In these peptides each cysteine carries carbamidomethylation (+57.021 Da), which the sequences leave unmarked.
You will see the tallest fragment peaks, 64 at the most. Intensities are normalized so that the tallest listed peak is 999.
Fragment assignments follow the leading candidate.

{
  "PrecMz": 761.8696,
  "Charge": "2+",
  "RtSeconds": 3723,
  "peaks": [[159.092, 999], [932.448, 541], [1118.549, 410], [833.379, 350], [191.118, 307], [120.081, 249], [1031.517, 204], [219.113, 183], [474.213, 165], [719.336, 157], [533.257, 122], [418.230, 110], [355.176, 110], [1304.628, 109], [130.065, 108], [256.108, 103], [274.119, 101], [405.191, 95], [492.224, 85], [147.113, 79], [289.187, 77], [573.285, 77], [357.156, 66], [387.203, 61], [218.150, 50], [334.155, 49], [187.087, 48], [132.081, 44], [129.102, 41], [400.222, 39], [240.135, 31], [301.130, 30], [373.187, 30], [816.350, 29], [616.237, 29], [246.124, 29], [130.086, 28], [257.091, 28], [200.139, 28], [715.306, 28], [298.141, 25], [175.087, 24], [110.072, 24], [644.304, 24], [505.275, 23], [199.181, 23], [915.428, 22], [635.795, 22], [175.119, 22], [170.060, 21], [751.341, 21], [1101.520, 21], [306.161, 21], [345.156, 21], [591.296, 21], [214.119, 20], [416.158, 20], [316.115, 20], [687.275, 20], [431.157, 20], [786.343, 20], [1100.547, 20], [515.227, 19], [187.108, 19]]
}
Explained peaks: y_1+ +K at 147.113, y_2+ +A at 218.150, y_3+ +A at 289.187, y_4+ +E at 418.230, y_5+ +D at 533.257, y_6+ +W at 719.336, y_7+ +N at 833.379, y_8+ +V at 932.448, y_9+ +V at 1031.517, y_10+ +S at 1118.549, y_11+ +W at 1304.628, b_2+ +AF at 219.113, b_3+ +W at 405.191, b_4+ +S at 492.224, b_5+ +V at 591.296, y_1-H2O+ at 129.102, y_1-NH3+ at 130.086, y_2-H2O+ at 200.139, y_4-H2O+ at 400.222, y_7-NH3+ at 816.350, y_8-NH3+ at 915.428, y_10-H2O+ at 1100.547, y_10-NH3+ at 1101.520, y_11-NH3++ at 644.304, b_4-H2O+ at 474.213, b_5-H2O+ at 573.285, a_2+ at 191.118, internal SV at 187.108, internal VN at 214.119, internal WS-CO at 246.124, internal WS-H2O at 256.108, internal WS at 274.119, internal NW at 301.130, internal FW-CO at 306.161, internal DEA at 316.115, internal FW at 334.155, internal WSV-H2O at 355.176, internal WSV at 373.187, internal NWD at 416.158, internal WDE at 431.157, internal VNWD at 515.227, F immonium at 120.081, W immonium at 159.092
ID: AFWSVVNWDEAAK (0.99)
PTMs: none
Chemical formula: C72H99N17O20
Mass error: -0.4 ppm
Matched intensity: 88%
Backbone bonds with an ion: 11 of 12
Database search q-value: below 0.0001
Measured neutral mass: 1521.725 Da

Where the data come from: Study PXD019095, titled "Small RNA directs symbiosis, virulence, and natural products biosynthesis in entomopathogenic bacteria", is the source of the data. The origin of the sample is Photorhabdus laumondii. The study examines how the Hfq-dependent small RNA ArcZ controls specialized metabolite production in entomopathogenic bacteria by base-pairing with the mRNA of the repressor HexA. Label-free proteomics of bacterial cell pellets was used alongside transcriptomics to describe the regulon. Enzyme: trypsin. What were the spectra measured on? Q Exactive.